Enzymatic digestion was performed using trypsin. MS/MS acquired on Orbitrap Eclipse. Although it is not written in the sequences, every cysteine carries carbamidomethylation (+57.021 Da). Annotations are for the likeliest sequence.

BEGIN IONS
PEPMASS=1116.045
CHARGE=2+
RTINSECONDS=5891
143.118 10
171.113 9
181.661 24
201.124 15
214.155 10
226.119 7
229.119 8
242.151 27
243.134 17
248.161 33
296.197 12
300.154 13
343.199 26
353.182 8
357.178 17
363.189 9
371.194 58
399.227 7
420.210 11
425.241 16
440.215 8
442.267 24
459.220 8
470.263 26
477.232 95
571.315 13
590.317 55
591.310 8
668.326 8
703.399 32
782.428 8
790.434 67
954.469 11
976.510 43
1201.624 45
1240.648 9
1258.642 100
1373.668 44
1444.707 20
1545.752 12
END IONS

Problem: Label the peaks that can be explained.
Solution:
- 248.161: y2 +TK
- 363.189: y3 +D
- 420.210: y4 +G
- 477.232: y5 +G
- 590.317: y6 +L
- 703.399: y7 +L
- 790.434: y8 +S
- 976.510: y9 +W
- 1201.624: y11 +PQ
- 1258.642: y12 +G
- 1373.668: y13 +D
- 1444.707: y14 +A
- 1545.752: y15 +T
- 242.151: b3 +AGI
- 371.194: b4 +E
- 470.263: b5 +V
- 571.315: b6 +T
- 459.220: y5-H2O
- 1240.648: y12-H2O
- 353.182: b4-H2O
- 668.326: b7-H2O
- 214.155: a3
- 343.199: a4
- 442.267: a5
- 143.118: internal GI-CO
- 171.113: internal GI
- 201.124: internal VT
- 226.119: internal PQ
- 229.119: internal EV
- 243.134: internal IE
- 300.154: internal GIE
- 399.227: internal GIEV

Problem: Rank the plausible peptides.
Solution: {"AGIEVTDTADGPQWSLLGGDTK": "99%"}